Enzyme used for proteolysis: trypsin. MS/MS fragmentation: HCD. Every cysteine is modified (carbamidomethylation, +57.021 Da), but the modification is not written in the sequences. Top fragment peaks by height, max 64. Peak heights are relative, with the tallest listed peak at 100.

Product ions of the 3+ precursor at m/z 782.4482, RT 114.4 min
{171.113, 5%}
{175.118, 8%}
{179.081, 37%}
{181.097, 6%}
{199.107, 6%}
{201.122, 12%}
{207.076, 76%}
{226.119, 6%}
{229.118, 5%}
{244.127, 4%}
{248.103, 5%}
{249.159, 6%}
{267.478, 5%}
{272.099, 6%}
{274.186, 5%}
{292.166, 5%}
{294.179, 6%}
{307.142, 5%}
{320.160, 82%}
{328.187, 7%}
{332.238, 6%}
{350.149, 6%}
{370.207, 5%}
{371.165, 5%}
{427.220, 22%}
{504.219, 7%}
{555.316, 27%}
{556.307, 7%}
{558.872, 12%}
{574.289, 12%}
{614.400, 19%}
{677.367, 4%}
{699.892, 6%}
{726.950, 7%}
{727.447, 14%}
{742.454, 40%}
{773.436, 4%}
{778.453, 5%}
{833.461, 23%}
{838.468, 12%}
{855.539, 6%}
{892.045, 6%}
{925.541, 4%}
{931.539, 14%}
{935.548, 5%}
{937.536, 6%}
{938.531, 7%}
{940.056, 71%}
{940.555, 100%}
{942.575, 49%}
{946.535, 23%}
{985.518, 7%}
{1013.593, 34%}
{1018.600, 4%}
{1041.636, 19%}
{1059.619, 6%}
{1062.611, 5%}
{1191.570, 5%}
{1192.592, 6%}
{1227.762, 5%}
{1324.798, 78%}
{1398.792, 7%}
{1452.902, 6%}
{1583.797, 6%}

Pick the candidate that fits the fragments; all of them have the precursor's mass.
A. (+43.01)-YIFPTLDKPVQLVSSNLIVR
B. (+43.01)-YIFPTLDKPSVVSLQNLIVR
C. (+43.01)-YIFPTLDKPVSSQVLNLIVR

(+43.01)-YIFPTLDKPSVVSLQNLIVR, option B.

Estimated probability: 99%
Ions assigned:
175.118 → y1
274.186 → y2
614.400 → y5
742.454 → y6
855.539 → y7
942.575 → y8
1041.636 → y9
1227.762 → y11
1324.798 → y12
1452.902 → y13
726.950 → y13++
940.056 → y17++
1013.593 → y18++
207.076 → b1
320.160 → b2
925.541 → y8-NH3
931.539 → y17-NH3++
179.081 → a1
292.166 → a2
171.113 → internal PT-CO
181.097 → internal PT-H2O
199.107 → internal PT
201.122 → internal SL
229.118 → internal LD
427.220 → internal PTLD
555.316 → internal PTLDK
940.555 → y17++ isotope